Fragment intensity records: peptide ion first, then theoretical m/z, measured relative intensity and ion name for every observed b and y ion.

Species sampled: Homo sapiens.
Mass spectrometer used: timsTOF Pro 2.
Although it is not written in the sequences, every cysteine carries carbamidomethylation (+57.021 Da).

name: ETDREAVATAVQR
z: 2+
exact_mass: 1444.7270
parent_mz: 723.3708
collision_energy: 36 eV
mass_to_charge: [346.124, 473.283, 574.331, 631.268, 645.368, 702.305, 744.436, 944.516, 973.458, 1044.496, 1143.564]
rel_int: [517, 640, 696, 494, 920, 550, 561, 606, 999, 225, 247]
ann: ["b3", "y4", "y5", "b5", "y6", "b6", "y7", "y9", "b9", "b10", "b11"]

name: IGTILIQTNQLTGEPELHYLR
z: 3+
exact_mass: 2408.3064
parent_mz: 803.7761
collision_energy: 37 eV
mass_to_charge: [272.160, 351.208, 385.245, 451.266, 464.256, 498.329, 557.288, 588.325, 607.812, 611.413, 701.409, 785.405, 835.928, 840.519, 899.958, 927.505, 956.500, 1013.042, 1061.563, 1069.584, 1082.620, 1113.569, 1120.108, 1148.618, 1195.704, 1214.616, 1482.816, 1569.802]
rel_int: [445, 223, 505, 572, 470, 590, 403, 295, 337, 180, 301, 397, 391, 505, 999, 217, 710, 602, 488, 307, 307, 367, 361, 421, 277, 156, 54, 144]
ann: ["b3", "y5^2", "b4", "y3", "y7^2", "b5", "y9^2", "y4", "y10^2", "b6", "y5", "y13^2", "y14^2", "b8", "y15^2", "y7", "y16^2", "y17^2", "b19^2", "y18^2", "b10", "y9", "y19^2", "y20^2", "b11", "y10", "b14", "y13"]

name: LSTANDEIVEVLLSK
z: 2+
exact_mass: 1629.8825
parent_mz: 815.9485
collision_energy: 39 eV
mass_to_charge: [234.145, 347.229, 460.313, 487.251, 559.381, 602.278, 688.424, 731.321, 787.492, 844.405, 900.576, 1029.619, 1072.516, 1144.646, 1171.584, 1258.689, 1284.668, 1329.726, 1397.752, 1430.774]
rel_int: [535, 616, 706, 565, 434, 111, 999, 444, 868, 343, 434, 494, 444, 394, 91, 585, 91, 464, 585, 353]
ann: ["y2", "y3", "y4", "b5", "y5", "b6", "y6", "b7", "y7", "b8", "y8", "y9", "b10", "y10", "b11", "y11", "b12", "y12", "b13", "y13"]

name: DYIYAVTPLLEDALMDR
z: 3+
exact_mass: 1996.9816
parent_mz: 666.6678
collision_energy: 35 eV
mass_to_charge: [279.098, 392.182, 421.186, 534.270, 555.245, 586.803, 605.308, 626.282, 637.326, 720.334, 725.350, 826.398, 849.377, 962.461, 1036.535, 1075.545, 1172.598, 1273.646]
rel_int: [582, 999, 408, 165, 434, 539, 686, 452, 643, 930, 391, 182, 417, 348, 547, 365, 78, 269]
ann: ["b2", "b3", "y3", "y4", "b4", "y10^2", "y5", "b5", "y11^2", "y6", "b6", "b7", "y7", "y8", "b9", "y9", "y10", "y11"]

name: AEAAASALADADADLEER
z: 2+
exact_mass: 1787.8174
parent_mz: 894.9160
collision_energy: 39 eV
mass_to_charge: [304.162, 343.161, 414.198, 501.230, 546.288, 572.267, 685.352, 732.352, 756.389, 847.379, 918.416, 942.453, 1033.443, 1104.480, 1128.517, 1217.564, 1288.602, 1446.671]
rel_int: [571, 702, 406, 834, 252, 582, 648, 560, 483, 571, 714, 604, 999, 736, 494, 143, 263, 274]
ann: ["y2", "b4", "b5", "b6", "y4", "b7", "b8", "y6", "b9", "y7", "y8", "b11", "y9", "y10", "b13", "y11", "y12", "y14"]

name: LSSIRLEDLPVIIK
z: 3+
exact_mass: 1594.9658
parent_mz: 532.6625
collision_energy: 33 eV
mass_to_charge: [187.144, 201.123, 260.197, 373.281, 557.341, 569.402, 698.432, 741.948, 914.494, 1223.699]
rel_int: [91, 585, 636, 797, 777, 797, 999, 838, 706, 585]
ann: ["y3^2", "b2", "y2", "y3", "b5", "y5", "y12^2", "y13^2", "b8", "b11"]

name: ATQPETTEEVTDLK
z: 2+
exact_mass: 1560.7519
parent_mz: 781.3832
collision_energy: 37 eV
mass_to_charge: [301.151, 398.203, 575.340, 704.383, 833.425, 934.473, 1164.563, 1261.616]
rel_int: [575, 780, 712, 616, 999, 342, 862, 123]
ann: ["b3", "b4", "y5", "y6", "y7", "y8", "y10", "y11"]

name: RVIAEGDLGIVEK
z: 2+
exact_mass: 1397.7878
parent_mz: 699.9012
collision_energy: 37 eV
mass_to_charge: [276.155, 375.224, 545.329, 569.341, 626.362, 741.389, 854.473, 911.495, 1024.579, 1123.647, 1252.690]
rel_int: [999, 886, 725, 951, 612, 935, 999, 725, 806, 338, 822]
ann: ["y2", "y3", "y5", "b5", "b6", "b7", "b8", "b9", "b10", "b11", "b12"]

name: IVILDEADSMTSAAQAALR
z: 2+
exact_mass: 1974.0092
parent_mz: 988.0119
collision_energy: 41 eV
mass_to_charge: [213.160, 288.203, 326.244, 359.240, 430.277, 439.328, 554.355, 558.336, 629.373, 683.397, 700.410, 754.435, 787.442, 869.461, 888.490, 956.494, 1019.530, 1087.534, 1106.562, 1188.582, 1221.589, 1275.614, 1292.626, 1417.688, 1421.669, 1536.696, 1545.746, 1649.780, 1687.821]
rel_int: [463, 357, 474, 279, 357, 368, 597, 251, 553, 491, 184, 491, 999, 290, 608, 151, 268, 173, 502, 262, 268, 112, 519, 262, 167, 151, 117, 167, 140]
ann: ["b2", "y2", "b3", "y3", "y4", "b4", "b5", "y5", "y6", "b6", "y7", "b7", "y8", "b8", "y9", "b9", "y10", "b10", "y11", "b11", "y12", "b12", "y13", "b14", "y14", "y15", "b15", "y16", "b17"]

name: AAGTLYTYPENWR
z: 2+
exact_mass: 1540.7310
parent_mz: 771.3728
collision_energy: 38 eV
mass_to_charge: [301.151, 414.235, 475.241, 604.284, 678.346, 701.337, 864.400, 965.448, 1128.511]
rel_int: [219, 658, 658, 901, 597, 682, 560, 463, 999]
ann: ["b4", "b5", "y3", "y4", "b7", "y5", "y6", "y7", "y8"]